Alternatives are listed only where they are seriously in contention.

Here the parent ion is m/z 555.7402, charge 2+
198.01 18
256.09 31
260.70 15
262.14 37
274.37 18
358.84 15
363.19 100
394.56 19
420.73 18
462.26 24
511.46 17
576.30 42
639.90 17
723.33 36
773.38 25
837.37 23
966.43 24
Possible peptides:
1. GSENM(ox)NVTDK (confidence 0.99)
Formula: C42H71N13O20S
Precursor mass error: -0.1 ppm
Intensity explained: 71%
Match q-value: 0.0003
Order not shown by the fragments: G1-S2, D9-K10
Matched peaks:
* 262.14 = y2
* 363.19 = y3
* 462.26 = y4
* 576.30 = y5
* 723.33 = y6
* 837.37 = y7
* 966.43 = y8
* 773.38 = y7-64
* 256.09 = b3-18

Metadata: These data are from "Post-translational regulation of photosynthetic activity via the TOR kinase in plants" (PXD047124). The biological source of the sample is Nicotiana benthamiana. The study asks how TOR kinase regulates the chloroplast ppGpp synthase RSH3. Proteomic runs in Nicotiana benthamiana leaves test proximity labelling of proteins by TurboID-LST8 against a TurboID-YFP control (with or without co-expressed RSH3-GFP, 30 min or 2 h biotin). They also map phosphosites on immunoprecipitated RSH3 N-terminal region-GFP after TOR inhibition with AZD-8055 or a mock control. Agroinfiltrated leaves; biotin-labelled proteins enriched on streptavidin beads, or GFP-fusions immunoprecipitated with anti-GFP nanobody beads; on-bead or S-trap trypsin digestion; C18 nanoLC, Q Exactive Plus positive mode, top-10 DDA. Sample conditions: material: leaf; treatment: biotin labelling; time: 2 h; extract: streptavidin enrichment of biotinylated proteins. For digestion, trypsin was used. Acquired with HCD fragmentation.